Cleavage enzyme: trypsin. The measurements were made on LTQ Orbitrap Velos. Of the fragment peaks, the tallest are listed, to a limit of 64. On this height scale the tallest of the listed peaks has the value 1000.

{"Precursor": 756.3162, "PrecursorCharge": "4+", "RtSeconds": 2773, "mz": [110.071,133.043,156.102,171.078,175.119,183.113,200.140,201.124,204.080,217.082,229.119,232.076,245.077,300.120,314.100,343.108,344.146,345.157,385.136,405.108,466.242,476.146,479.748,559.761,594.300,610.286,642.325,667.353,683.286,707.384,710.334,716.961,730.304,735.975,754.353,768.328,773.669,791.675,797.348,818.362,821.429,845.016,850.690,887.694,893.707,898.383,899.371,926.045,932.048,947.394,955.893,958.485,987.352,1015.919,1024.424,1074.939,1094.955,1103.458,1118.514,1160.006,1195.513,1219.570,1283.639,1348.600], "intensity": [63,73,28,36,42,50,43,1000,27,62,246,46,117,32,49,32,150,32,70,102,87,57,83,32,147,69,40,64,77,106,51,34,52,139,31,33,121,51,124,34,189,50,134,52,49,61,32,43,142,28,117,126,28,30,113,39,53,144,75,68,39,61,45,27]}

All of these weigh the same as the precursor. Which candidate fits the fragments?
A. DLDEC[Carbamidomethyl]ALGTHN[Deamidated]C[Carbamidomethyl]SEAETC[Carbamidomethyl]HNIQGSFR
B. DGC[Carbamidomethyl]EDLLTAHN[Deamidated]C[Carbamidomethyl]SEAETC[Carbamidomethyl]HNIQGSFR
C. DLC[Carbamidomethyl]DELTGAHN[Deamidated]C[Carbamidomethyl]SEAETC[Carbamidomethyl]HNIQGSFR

A, which is DLDEC[Carbamidomethyl]ALGTHN[Deamidated]C[Carbamidomethyl]SEAETC[Carbamidomethyl]HNIQGSFR. Count the b and y ions that match: 31 for A, 18 for B and 22 for C.

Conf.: 99%
Explained peaks: 110.071 is imm H | 133.043 is imm C(cam) | 175.119 is y1 | 201.124 is a2 | 204.080 is int C[Carbamidomethyl]A-CO | 217.082 is int SE | 229.119 is b2 | 232.076 is int C[Carbamidomethyl]A | 245.077 is int DE | 344.146 is b3 | 345.157 is int C[Carbamidomethyl]AL | 405.108 is int DEC[Carbamidomethyl] | 466.242 is y4 | 476.146 is int DEC[Carbamidomethyl]A | 479.748 is y8^2 | 559.761 is y9^2 | 594.300 is y5 | 610.286 is y10^2 | 683.286 is y17^3 | 707.384 is y6 | 710.334 is y12^2 | 716.961 is y18^3 | 735.975 is y19^3 | 773.669 is y20^3 | 797.348 is y21^3 | 818.362 is y14^2 | 821.429 is y7 | 850.690 is y22^3 | 893.707 is y23^3 | 898.383 is y15^2 | 932.048 is y24^3 | 955.893 is y16^2 | 958.485 is y8 | 1015.919 is y17-NH3^2 | 1024.424 is y17^2 | 1074.939 is y18^2 | 1094.955 is y19-NH3^2 | 1103.458 is y19^2 | 1118.514 is y9 | 1160.006 is y20^2 | 1195.513 is y21^2 | 1219.570 is y10 | 1348.600 is y11